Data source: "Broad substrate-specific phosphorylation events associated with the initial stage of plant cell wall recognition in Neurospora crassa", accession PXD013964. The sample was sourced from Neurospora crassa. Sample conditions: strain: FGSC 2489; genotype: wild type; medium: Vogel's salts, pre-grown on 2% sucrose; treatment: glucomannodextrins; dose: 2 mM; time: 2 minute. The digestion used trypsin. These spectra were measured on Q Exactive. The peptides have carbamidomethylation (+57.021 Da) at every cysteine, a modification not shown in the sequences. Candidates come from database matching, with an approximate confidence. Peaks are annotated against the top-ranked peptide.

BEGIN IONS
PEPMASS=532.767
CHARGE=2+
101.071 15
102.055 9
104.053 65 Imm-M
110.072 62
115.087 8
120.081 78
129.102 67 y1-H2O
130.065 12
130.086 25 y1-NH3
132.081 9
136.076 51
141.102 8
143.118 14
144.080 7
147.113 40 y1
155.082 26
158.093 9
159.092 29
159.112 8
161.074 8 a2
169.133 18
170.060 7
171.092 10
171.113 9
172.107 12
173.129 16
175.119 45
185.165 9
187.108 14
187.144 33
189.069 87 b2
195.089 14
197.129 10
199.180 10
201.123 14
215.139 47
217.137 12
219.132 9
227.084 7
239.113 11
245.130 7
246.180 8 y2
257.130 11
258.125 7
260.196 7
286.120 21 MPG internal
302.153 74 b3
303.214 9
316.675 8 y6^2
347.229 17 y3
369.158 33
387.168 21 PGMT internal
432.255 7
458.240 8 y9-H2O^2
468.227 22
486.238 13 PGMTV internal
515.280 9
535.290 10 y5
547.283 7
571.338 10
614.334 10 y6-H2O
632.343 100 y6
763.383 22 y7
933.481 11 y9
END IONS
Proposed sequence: MGLMPGMTVK
Probability: 99%
Mods: none; Share of listed intensity explained: 44%; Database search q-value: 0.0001; Observed mass: 1063.519 Da; Order taken from the database: G6-M7